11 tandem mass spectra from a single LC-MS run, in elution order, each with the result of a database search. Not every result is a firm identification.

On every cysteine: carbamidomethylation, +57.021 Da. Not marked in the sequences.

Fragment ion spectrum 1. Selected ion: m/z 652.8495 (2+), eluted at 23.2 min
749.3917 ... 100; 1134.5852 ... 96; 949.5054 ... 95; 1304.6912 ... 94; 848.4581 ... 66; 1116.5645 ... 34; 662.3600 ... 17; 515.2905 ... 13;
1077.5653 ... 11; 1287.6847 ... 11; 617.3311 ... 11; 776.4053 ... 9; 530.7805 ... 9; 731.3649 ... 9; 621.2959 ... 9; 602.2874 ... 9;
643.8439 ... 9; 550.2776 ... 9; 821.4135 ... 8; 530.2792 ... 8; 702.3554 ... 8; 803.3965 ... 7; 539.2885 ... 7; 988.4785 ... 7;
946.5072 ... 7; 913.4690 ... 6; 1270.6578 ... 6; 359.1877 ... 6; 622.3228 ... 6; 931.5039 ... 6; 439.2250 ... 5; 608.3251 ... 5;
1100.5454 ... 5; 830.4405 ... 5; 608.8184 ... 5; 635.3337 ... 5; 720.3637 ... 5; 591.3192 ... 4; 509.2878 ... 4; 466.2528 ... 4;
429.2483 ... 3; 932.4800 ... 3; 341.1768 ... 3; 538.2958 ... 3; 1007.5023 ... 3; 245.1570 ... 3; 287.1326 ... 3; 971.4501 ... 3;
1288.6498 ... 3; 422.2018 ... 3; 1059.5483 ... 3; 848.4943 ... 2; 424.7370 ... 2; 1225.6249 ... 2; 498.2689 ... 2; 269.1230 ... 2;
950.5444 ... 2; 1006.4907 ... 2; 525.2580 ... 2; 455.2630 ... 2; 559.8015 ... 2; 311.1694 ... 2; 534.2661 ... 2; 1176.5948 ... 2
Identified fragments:
y3 +PDK	359.19
y4 +R	515.29
y5 +F	662.36
y6 +S	749.39
y7 +V	848.46
y7++	424.74
y8 +T	949.51
y9 +Q	1077.57
y9++	539.29
y10 +G	1134.59
y11++ +V	617.33
b9	946.51
y3-H2O	341.18
y4-NH3	498.27
y8-H2O	931.50
y8-NH3	932.48
y8-H2O++	466.25
y9-H2O	1059.55
y9-H2O++	530.28
y11-H2O++	608.33
y11-NH3++	608.82
b5-H2O	439.23
b6-H2O	538.30
precursor-H2O++	643.84
precursor	1304.69
int. GQT-H2O	269.12
int. GQT	287.13
y9-H2O++ iso1	530.78
Leading candidate: AVGQTVSFRPDK [almost certain]
Calculated monoisotopic mass: 1303.6884 Da

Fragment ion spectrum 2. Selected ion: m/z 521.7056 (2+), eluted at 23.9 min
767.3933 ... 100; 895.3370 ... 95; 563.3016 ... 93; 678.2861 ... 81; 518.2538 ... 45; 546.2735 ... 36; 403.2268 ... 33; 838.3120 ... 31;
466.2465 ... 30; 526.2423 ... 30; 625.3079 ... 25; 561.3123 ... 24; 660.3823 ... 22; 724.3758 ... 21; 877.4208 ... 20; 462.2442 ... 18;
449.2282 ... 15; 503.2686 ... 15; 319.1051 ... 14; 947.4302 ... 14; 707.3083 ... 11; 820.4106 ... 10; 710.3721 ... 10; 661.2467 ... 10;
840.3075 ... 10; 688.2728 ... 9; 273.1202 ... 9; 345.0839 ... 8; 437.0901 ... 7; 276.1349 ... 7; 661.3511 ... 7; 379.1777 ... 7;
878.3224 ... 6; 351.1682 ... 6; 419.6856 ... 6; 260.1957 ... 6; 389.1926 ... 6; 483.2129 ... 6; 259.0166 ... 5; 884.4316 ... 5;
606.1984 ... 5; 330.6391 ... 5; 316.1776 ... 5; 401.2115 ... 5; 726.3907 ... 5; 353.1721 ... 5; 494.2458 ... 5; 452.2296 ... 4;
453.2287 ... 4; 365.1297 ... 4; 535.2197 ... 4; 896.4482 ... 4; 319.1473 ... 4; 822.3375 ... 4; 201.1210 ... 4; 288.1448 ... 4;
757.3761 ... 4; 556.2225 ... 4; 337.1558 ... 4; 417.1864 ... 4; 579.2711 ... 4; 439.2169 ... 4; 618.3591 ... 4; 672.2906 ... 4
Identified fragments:
y3 +LDR	403.23
y4 +D	518.25
y5 +C	678.29
y6 +C	838.31
y7 +G	895.34
b3 +FGC	365.13
y2-NH3	273.12
y5-H2O++	330.64
y7-NH3	878.32
Leading candidate: FGCCDLDR [about even]; else FGCCDIDR [about even]
The I/L forms fit the peaks equally well.
Another precursor seems to contribute: TGCVVFM[+15.9949]GR, charge 2, m/z 521.74; its peaks: b3 319.11, y4 526.24, y5 625.31, y6 724.38

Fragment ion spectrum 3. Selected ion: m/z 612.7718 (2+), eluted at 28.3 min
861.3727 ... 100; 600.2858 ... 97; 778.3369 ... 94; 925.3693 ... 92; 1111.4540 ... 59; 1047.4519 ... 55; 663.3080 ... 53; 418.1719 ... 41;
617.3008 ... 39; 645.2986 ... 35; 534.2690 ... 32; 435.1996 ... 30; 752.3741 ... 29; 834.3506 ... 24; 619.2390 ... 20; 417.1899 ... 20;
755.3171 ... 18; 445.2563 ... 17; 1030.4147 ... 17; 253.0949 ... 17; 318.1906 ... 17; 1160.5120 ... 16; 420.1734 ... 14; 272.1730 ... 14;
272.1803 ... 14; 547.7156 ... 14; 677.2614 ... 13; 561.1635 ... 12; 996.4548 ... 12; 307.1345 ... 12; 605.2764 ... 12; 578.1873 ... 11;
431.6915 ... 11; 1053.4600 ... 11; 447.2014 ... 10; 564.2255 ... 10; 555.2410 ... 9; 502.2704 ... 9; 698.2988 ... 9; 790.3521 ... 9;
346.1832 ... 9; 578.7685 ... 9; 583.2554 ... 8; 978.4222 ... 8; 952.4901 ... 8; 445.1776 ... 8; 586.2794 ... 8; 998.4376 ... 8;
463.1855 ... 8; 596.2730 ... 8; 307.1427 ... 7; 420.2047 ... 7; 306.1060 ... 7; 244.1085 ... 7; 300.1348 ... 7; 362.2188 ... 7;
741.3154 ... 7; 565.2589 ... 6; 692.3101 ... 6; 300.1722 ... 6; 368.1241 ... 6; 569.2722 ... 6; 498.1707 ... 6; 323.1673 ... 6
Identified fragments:
y2 +CK	307.14
y3 +Q	435.20
y4 +V	534.27
y5 +E	663.31
y6 +D	778.34
y7 +M[+15.9949]	925.37
y7++	463.19
y8 +W	1111.45
b2 +IW	300.17
b3 +M[+15.9949]	447.20
b6 +DEV	790.35
y3-H2O	417.19
y3-NH3	418.17
y5-H2O	645.30
y7-CH4SO	861.37
y8-CH4SO	1047.45
y8-NH3++	547.72
a2	272.17
int. WM[+15.9949]DE	578.19
Leading candidate: IWM[+15.9949]DEVQCK [almost certain]
Calculated monoisotopic mass: 1223.5315 Da; Protein match: SRCR domain-containing protein (A0A8C1LQX4)

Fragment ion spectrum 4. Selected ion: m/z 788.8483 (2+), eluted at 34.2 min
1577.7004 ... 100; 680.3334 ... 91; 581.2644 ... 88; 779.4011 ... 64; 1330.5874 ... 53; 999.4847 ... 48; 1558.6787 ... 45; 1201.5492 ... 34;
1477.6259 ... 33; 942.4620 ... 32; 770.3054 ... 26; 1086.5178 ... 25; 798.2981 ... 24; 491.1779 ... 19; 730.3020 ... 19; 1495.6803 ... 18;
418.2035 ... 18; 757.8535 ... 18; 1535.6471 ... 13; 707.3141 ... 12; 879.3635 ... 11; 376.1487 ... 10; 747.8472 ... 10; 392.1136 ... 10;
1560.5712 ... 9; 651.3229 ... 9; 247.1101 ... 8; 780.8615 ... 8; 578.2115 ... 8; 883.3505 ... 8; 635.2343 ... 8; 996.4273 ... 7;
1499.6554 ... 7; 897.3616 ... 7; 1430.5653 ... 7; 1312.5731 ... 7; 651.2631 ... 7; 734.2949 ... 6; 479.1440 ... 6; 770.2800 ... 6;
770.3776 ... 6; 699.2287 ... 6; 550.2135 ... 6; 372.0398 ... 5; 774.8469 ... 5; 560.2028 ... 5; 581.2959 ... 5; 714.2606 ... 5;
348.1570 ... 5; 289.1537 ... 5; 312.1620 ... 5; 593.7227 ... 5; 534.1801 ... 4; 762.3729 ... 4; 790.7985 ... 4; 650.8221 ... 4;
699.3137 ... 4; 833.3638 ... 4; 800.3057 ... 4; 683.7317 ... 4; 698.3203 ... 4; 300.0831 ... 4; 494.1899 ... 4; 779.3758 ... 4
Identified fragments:
y3 +ENR	418.20
y4 +Y	581.26
y5 +V	680.33
y6 +V	779.40
y7 +Y	942.46
y8 +G	999.48
y9 +S	1086.52
y10 +D	1201.55
y11 +E	1330.59
y12 +M[+15.9949]	1477.63
b2 +VM[+15.9949]	247.11
b3 +E	376.15
b4 +D	491.18
b5 +S	578.21
b6 +G	635.23
b7 +Y	798.30
b8 +V	897.36
b9 +V	996.43
y6-NH3	762.37
y11-H2O	1312.57
y12-H2O++	730.30
b5-H2O	560.20
b7-CH4SO	734.29
b8-CH4SO	833.36
a3	348.16
a5	550.21
int. M[+15.9949]ED	392.11
int. M[+15.9949]EDS	479.14
Leading candidate: VM[+15.9949]EDSGYVVYENR [almost certain]
Calculated monoisotopic mass: 1575.6875 Da

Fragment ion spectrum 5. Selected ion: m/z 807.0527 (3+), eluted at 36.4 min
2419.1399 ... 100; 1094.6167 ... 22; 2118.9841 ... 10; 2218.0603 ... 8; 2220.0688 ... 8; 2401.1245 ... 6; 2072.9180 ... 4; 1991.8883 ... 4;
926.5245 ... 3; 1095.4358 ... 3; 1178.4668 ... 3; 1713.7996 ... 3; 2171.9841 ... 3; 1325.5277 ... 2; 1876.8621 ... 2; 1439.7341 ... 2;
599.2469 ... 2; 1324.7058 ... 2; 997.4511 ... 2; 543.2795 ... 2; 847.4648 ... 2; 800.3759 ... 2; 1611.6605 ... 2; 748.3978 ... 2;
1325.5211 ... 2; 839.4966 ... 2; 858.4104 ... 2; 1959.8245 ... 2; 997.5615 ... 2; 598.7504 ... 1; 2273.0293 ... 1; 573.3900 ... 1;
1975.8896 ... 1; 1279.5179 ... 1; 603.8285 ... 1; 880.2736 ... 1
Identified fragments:
y5	573.39
y7 +HE	839.50
y8 +S	926.52
y9 +A	997.56
y10 +P	1094.62
y12 +TE	1324.71
y13 +D	1439.73
y14++ +C	800.38
y15 +N	1713.80
y16 +Y	1876.86
y17 +D	1991.89
b5	543.28
b9	1095.44
b10++ +T	598.75
b11 +E	1325.53
b17	1959.82
b18 +L	2072.92
b19 +V	2171.98
b20 +T	2273.03
b10-H2O	1178.47
precursor	2419.14
b10++ iso1	599.25
Leading candidate: AEVKDYNCDTEPASHEILVTK [almost certain]
Calculated monoisotopic mass: 2418.1373 Da

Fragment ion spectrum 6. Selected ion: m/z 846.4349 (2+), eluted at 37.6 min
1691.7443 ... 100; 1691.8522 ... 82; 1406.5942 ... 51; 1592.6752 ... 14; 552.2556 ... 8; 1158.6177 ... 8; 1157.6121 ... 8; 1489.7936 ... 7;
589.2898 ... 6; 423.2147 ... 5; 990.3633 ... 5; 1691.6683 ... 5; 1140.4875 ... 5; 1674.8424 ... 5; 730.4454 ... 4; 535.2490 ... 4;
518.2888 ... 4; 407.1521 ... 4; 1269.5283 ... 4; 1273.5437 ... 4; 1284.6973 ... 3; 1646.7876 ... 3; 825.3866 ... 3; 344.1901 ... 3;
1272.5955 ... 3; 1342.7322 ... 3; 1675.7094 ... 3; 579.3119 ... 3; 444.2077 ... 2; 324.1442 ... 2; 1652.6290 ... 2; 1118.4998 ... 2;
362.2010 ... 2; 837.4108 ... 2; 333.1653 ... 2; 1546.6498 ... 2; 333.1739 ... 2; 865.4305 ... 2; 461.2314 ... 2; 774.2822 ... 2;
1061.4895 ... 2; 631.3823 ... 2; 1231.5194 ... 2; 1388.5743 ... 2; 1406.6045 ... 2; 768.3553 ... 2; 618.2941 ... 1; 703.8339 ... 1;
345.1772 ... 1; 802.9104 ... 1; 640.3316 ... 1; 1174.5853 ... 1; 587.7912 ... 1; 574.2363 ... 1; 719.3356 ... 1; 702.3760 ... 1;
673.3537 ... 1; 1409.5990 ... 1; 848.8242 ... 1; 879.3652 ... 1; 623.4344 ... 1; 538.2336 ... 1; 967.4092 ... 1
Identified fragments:
y3 +QSK	362.20
y5 +GV	518.29
y6 +L	631.38
y7 +V	730.45
y11	1157.61
y11++	579.31
y13 +GK	1342.73
y14 +F	1489.79
y15++ +D	802.91
b4	407.15
b5 +K	535.25
b7 +PS	719.34
b10 +QDV	1061.49
b11 +L	1174.59
b11++	587.79
y3-H2O	344.19
y3-NH3	345.18
precursor	1691.85
y11 iso1	1158.62
Leading candidate: SDFGKPSQDVLGVQSK [highly likely]
Calculated monoisotopic mass: 1690.8526 Da
Another precursor seems to contribute: VWHECDYLQQADK, charge 2, m/z 846.38; its peaks: y3 333.17, b3 423.21, b4 552.26, y5 589.29, y6 702.38, b9 1231.52, y11 1406.60, y12 1592.68

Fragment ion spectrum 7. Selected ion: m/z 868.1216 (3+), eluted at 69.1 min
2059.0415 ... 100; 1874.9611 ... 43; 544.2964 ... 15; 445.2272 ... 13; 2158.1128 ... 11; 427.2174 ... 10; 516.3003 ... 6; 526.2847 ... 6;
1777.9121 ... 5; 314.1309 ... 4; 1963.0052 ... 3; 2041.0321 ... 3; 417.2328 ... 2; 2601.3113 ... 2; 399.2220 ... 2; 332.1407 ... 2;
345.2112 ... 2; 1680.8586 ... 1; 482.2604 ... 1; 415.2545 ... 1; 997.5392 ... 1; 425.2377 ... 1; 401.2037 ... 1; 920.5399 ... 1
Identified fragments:
y3 +PTK	345.21
y8	920.54
y15	1680.86
y16 +P	1777.91
y17 +P	1874.96
y19 +PS	2059.04
y20 +V	2158.11
b3 +ETT	332.14
b4 +L	445.23
b5 +V	544.30
b3-H2O	314.13
b4-H2O	427.22
b5-H2O	526.28
a4	417.23
a5	516.30
int. TVPT	399.22
int. TTLV	415.25
Leading candidate: ETTLVPSPPPPDQHADVYLTVPTK [highly likely]
Calculated monoisotopic mass: 2601.3326 Da

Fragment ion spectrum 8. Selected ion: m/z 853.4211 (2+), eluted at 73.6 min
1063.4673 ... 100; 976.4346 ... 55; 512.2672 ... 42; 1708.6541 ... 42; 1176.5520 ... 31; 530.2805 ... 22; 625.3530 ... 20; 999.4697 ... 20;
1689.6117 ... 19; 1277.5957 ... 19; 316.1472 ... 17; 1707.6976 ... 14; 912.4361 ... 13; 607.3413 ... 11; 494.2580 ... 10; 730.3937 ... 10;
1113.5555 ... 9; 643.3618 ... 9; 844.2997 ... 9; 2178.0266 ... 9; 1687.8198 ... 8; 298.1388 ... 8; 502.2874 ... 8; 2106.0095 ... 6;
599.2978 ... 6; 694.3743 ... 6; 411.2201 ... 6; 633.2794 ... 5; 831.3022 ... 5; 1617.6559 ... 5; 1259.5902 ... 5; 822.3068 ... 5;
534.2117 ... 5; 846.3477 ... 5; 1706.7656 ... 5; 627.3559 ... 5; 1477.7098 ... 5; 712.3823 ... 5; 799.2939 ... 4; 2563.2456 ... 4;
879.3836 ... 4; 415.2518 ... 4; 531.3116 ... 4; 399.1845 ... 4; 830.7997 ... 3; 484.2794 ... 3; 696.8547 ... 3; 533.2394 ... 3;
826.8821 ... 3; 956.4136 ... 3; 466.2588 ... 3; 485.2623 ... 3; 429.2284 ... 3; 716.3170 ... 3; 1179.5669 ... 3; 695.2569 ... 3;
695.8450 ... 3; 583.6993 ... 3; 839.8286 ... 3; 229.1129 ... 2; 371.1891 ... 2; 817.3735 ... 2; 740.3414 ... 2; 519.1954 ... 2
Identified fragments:
y4	534.21
y5 +V	633.28
y7 +VM[+15.9949]	879.38
y8 +P	976.43
y9 +S	1063.47
y10 +I	1176.55
y11 +T	1277.60
y12++ +L	695.85
y13 +S	1477.71
b3 +DLS	316.15
b4 +L	429.23
b5 +T	530.28
b6 +I	643.36
b7 +S	730.39
y6-CH4SO	716.32
y8-CH4SO	912.44
y9-CH4SO	999.47
y11-H2O	1259.59
b3-H2O	298.14
b4-H2O	411.22
b5-H2O	512.27
b6-H2O	625.35
b7-H2O	712.38
a5	502.29
int. LSLT	415.25
Leading candidate: DLSLTISPVM[+15.9949]VEDDR [almost certain]
Calculated monoisotopic mass: 1704.8240 Da

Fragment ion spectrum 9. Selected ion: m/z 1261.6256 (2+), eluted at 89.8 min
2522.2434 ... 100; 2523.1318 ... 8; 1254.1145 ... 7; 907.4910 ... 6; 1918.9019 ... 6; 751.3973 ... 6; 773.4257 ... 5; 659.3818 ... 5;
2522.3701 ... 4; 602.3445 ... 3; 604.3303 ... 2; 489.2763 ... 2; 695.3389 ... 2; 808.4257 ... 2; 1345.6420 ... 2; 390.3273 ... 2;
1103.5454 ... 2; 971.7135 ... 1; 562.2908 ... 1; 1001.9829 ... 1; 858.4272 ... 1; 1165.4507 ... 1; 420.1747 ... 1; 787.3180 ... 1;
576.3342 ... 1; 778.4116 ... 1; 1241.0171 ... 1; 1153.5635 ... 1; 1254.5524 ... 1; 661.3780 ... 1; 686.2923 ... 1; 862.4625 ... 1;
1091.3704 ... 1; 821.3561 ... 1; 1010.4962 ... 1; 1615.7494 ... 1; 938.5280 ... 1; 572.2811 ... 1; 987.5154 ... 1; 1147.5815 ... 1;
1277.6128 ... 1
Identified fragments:
y4	489.28
y6 +GL	659.38
y7 +N	773.43
y9 +DV	987.52
y15	1615.75
y18 +FGV	1918.90
y21++ +LYV	1147.58
b5	604.33
b6 +F	751.40
b7 +G	808.43
b8 +V	907.49
a5	576.33
precursor	2522.24
Leading candidate: LDLYVFGVGDVNQDDVNGLVSQR [highly likely]
Calculated monoisotopic mass: 2521.2449 Da

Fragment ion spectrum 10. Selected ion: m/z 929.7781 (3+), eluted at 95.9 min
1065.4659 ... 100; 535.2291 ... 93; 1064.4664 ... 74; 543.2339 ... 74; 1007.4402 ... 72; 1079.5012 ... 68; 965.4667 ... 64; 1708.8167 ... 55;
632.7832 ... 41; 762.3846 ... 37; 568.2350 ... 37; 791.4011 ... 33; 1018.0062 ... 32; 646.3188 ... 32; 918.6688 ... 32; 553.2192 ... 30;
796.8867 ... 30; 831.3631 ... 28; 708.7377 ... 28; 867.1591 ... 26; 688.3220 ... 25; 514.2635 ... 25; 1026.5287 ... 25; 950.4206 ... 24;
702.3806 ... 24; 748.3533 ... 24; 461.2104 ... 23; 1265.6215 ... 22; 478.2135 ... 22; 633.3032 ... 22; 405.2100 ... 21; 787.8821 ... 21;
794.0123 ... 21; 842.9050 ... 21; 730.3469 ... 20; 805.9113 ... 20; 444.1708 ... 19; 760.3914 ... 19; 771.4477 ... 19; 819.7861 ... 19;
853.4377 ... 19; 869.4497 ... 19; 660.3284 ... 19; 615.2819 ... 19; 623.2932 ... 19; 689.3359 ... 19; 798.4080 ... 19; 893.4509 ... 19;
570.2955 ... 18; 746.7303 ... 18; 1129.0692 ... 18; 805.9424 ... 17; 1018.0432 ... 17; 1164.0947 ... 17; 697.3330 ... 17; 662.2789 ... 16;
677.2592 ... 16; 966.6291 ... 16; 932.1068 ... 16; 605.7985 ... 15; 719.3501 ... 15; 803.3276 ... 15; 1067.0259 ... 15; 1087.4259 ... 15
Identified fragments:
y4	478.21
y5 +G	535.23
y7 +AI	719.35
y9 +CA	950.42
y10 +G	1007.44
y11 +G	1064.47
y13++ +SL	632.78
y14++ +L	689.34
y17 +PSF	1708.82
y20++ +LVN	1018.01
b5	568.24
b9	965.47
b10 +N	1079.50
Leading candidate: DFFGTGQLVNPSFLSLGGCAAIGEDSK [highly likely]
Calculated monoisotopic mass: 2786.3221 Da

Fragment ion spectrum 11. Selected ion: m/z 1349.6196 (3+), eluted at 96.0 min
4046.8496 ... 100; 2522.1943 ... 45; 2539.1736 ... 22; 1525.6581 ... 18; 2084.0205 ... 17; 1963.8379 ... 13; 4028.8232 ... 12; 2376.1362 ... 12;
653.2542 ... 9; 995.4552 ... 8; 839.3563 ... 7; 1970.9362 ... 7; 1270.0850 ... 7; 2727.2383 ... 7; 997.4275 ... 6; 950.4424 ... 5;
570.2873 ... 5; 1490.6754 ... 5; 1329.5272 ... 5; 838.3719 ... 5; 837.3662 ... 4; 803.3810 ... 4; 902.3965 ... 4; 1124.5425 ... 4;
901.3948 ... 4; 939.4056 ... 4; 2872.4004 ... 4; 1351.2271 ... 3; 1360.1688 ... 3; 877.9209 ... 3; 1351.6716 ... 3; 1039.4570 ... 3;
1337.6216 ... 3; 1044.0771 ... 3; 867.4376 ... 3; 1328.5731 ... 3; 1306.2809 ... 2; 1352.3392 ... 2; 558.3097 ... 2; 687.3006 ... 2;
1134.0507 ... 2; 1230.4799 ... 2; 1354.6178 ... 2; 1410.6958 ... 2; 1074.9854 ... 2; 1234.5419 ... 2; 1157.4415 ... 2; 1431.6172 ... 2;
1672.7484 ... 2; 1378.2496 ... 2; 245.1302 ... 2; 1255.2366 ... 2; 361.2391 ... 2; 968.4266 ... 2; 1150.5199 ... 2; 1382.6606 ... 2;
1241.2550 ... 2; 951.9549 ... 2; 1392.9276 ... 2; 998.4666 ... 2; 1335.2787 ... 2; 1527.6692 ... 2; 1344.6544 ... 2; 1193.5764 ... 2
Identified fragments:
y5	653.25
y7 +SV	839.36
y9 +GT	997.43
y10 +C	1157.44
y12 +TA	1329.53
y14 +PV	1525.66
y15 +F	1672.75
y17 +YQ	1963.84
y22	2539.17
y22++	1270.09
y24 +ST	2727.24
b6	570.29
b10	995.46
b19	1970.94
b20 +I	2084.02
b23 +YQF	2522.19
b15-H2O	1490.68
b27-H2O	2872.40
precursor	4046.85
int. PF	245.13
Leading candidate: LLGGNDPPCAPVESTPFFAIYQFPVTACGTSVM[+15.9949]EDSR [highly likely]
Calculated monoisotopic mass: 4045.8536 Da

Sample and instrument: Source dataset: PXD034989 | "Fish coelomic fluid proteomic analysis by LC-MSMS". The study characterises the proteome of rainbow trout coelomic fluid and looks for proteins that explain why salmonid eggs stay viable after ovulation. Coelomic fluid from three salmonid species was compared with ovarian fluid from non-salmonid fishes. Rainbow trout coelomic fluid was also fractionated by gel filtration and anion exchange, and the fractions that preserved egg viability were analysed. Proteins were cut into peptides with trypsin. Data acquired on timsTOF Pro.